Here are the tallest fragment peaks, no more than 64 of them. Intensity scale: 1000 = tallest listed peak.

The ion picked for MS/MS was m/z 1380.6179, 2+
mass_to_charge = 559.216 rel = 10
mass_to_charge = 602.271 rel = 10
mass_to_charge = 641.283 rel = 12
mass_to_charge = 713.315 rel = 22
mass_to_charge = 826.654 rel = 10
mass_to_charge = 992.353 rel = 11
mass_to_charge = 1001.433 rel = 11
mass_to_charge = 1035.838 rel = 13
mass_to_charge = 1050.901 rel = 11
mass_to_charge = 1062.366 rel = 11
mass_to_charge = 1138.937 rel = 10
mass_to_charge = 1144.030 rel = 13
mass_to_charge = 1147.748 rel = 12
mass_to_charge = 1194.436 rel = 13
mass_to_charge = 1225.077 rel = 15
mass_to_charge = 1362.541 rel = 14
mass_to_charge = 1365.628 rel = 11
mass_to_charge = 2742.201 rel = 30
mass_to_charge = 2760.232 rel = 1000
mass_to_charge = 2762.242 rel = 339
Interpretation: NEETPAAPTPAGATGGSSAWLDSSSENR
Reliability: weak, 60%
Precursor neutral mass: 2759.221 Da
Matched peaks: b(7) 713.315; y(24)^2 1144.030; b(15) 1365.628; precursor 2760.232

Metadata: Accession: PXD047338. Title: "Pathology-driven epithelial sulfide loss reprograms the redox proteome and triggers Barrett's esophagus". Biological source: Homo sapiens. Sample conditions: material: esophageal biopsy. Enzymatic digestion was performed using trypsin. The instrument was timsTOF Pro 2.